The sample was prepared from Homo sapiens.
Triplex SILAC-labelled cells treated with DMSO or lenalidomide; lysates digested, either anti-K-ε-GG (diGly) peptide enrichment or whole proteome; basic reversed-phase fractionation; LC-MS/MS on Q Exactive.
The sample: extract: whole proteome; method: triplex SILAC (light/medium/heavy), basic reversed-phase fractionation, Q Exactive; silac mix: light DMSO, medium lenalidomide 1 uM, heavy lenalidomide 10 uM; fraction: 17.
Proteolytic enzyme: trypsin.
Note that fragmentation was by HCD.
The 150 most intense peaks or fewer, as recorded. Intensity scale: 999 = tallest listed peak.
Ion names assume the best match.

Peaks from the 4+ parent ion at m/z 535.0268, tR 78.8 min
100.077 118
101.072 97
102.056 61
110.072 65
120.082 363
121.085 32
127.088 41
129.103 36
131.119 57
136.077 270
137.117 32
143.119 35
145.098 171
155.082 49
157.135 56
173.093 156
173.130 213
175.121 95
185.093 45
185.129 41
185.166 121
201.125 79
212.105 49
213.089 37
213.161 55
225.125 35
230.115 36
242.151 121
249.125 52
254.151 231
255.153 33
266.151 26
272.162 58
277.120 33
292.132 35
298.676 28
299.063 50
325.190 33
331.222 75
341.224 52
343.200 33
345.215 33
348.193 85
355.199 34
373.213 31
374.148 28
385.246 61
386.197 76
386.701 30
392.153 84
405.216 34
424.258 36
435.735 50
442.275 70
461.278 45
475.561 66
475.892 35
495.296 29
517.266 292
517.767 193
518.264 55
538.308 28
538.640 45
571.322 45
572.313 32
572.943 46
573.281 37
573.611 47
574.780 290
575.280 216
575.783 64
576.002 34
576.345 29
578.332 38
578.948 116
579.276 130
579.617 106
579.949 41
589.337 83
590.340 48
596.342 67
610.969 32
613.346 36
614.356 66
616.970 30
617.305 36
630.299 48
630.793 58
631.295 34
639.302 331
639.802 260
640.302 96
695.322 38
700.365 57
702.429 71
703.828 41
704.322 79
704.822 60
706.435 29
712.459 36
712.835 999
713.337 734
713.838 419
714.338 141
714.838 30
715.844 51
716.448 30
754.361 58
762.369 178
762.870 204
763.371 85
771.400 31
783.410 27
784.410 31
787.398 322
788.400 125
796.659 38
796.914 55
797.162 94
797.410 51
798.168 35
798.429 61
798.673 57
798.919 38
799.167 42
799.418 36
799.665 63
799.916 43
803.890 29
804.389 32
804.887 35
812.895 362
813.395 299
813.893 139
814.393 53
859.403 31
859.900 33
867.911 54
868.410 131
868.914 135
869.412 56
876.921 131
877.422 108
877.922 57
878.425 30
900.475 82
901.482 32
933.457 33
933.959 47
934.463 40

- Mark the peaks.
  101.072 is imm Q, 102.056 is imm E, 110.072 is imm H, 120.082 is imm F, 121.085 is imm F iso1, 136.077 is imm Y, 145.098 is a2, 155.082 is b2-H2O, 173.093 is b2, 173.130 is internal TV-CO, 175.121 is y1, 185.166 is internal VL-CO, 201.125 is internal TV, 212.105 is internal QT-H2O, 213.161 is internal VL, 230.115 is internal QT, 242.151 is internal LQ, 249.125 is internal FE-CO, 254.151 is b3-H2O, 255.153 is b3-H2O iso1, 272.162 is b3, 277.120 is internal FE, 325.190 is internal LQT-H2O, 331.222 is y2, 343.200 is internal LQT, 348.193 is internal TVF, 385.246 is b4, 386.197 is y6++, 386.701 is y6++ iso1, 435.735 is y7++, 475.561 is y11+++, 475.892 is y11+++ iso1, 495.296 is b5-H2O, 517.266 is y8++, 517.767 is y8++ iso1, 518.264 is y8++ iso2, 574.780 is y9++, 575.280 is y9++ iso1, 575.783 is y9++ iso2, 596.342 is b6-H2O, 614.356 is b6, 630.299 is y10-H2O++, 630.793 is y10-NH3++, 631.295 is y10-NH3++ iso1, 639.302 is y10++, 639.802 is y10++ iso1, 640.302 is y10++ iso2, 703.828 is y11-H2O++, 704.322 is y11-NH3++, 704.822 is y11-NH3++ iso1, 712.835 is y11++, 713.337 is y11++ iso1, 713.838 is y11++ iso2, 714.338 is y11++ iso3, 754.361 is y6-NH3, 762.369 is y12++, 762.870 is y12++ iso1, 763.371 is y12++ iso2, 771.400 is y6, 803.890 is y13-H2O++, 804.389 is y13-NH3++, 804.887 is y13-NH3++ iso1, 812.895 is y13++, 813.395 is y13++ iso1, 813.893 is y13++ iso2, 814.393 is y13++ iso3, 867.911 is y14-H2O++, 868.410 is y14-NH3++, 868.914 is y14-NH3++ iso1, 869.412 is y14-NH3++ iso2, 876.921 is y14++, 877.422 is y14++ iso1, 877.922 is y14++ iso2, 878.425 is y14++ iso3, 933.457 is y15++, 933.959 is y15++ iso1, 934.463 is y15++ iso2

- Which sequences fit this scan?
  ATVLQTVFEDYVHSSERR (0.99)

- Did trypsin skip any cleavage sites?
  No cut occurred after R17, so the count is 1.